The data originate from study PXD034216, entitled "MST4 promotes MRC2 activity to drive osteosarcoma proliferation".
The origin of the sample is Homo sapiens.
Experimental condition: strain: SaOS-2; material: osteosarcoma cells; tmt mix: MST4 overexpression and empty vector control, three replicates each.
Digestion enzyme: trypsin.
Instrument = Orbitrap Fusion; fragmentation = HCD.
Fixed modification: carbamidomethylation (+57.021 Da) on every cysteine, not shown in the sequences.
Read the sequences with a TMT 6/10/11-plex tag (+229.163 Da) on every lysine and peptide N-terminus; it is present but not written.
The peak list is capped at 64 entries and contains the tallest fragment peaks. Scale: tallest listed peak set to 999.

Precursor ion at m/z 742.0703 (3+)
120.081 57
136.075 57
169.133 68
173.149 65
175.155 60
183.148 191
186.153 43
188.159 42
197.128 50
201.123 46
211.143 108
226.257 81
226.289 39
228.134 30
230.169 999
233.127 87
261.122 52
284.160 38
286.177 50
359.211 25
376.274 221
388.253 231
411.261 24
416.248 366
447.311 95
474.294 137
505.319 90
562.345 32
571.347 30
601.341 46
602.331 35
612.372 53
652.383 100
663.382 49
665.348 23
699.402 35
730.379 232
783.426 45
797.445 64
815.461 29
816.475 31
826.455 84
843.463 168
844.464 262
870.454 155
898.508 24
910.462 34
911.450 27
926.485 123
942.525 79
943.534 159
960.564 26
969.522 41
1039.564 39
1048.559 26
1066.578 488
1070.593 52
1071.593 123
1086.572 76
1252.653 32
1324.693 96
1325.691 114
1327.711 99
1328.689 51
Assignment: MLPPEELVPYYTDAK
Estimated confidence: 99%
Mods: only the fixed ones | Calculated mass: 2223.1903 Da | Bond coverage: 11 of 14 | Protein match: Large ribosomal subunit protein uL15m (MRPL15, Q9P015) | Residues: 204-218 | Neutral mass: 2223.189 Da | Residues the ladder does not order: M1-L2, P4-E5, P9-Y10
Ion assignments:
120.081 57 unknown
136.075 57 imm(Y)
169.133 68 unknown
173.149 65 unknown
175.155 60 unknown
183.148 191 unknown
186.153 43 unknown
188.159 42 unknown
197.128 50 unknown
201.123 46 unknown
211.143 108 unknown
226.257 81 unknown
226.289 39 unknown
228.134 30 unknown
230.169 999 intact tag
233.127 87 unknown
261.122 52 unknown
284.160 38 unknown
286.177 50 unknown
359.211 25 unknown
376.274 221 y(1)
388.253 231 unknown
411.261 24 unknown
416.248 366 unknown
447.311 95 y(2)
474.294 137 b(2)
505.319 90 unknown
562.345 32 y(3)
571.347 30 b(3)
601.341 46 unknown
602.331 35 unknown
612.372 53 unknown
652.383 100 unknown
663.382 49 y(4)
665.348 23 unknown
699.402 35 unknown
730.379 232 unknown
783.426 45 unknown
797.445 64 b(5)
815.461 29 unknown
816.475 31 unknown
826.455 84 y(5)
843.463 168 unknown
844.464 262 unknown
870.454 155 unknown
898.508 24 unknown
910.462 34 unknown
911.450 27 unknown
926.485 123 b(6)
942.525 79 unknown
943.534 159 unknown
960.564 26 unknown
969.522 41 unknown
1039.564 39 b(7)
1048.559 26 unknown
1066.578 488 unknown
1070.593 52 unknown
1071.593 123 unknown
1086.572 76 y(7)
1252.653 32 unknown
1324.693 96 unknown
1325.691 114 unknown
1327.711 99 unknown
1328.689 51 unknown